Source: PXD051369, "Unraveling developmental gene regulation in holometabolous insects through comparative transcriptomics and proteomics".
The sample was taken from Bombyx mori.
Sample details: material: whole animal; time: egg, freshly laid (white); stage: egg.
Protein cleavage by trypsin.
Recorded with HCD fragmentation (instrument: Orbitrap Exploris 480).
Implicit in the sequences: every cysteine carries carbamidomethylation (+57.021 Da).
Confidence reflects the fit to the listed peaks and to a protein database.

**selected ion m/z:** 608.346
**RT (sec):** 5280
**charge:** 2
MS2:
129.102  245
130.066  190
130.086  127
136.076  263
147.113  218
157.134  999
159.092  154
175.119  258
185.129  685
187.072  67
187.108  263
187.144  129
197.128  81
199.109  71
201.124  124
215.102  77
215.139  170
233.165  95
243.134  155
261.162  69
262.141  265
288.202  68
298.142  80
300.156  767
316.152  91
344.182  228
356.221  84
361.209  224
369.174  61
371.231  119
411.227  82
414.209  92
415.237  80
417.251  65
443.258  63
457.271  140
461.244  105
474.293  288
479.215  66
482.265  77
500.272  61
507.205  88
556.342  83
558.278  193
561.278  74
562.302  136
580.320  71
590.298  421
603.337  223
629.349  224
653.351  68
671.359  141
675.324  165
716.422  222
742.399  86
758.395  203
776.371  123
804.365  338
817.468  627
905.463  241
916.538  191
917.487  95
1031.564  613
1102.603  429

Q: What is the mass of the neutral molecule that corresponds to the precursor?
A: (m/z − 1.00728) × 2 = 1214.677 Da.

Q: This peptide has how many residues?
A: The peptide has 11 residues.

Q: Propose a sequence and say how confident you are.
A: IADVTLELVDK
Chance of being right: 0.99

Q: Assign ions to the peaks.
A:
y1-H2O 129.102
y1-NH3 130.086
y1 147.113
a2 157.134
b2 185.129
int(AD) 187.072
int(DV-CO) 187.108
int(TL-CO) 187.144
int(TL-H2O) 197.128
int(VT) 201.124
int(DV) 215.102
int(TL) 215.139
int(LE) 243.134
y2 262.141
int(DVT-H2O) 298.142
b3 300.156
int(DVT) 316.152
y3-NH3 344.182
int(LEL) 356.221
y3 361.209
y4-NH3 457.271
y4 474.293
b5-H2O 482.265
b5 500.272
y5 603.337
y6 716.422
b7 742.399
y7 817.468
y8 916.538
y9 1031.564
y10 1102.603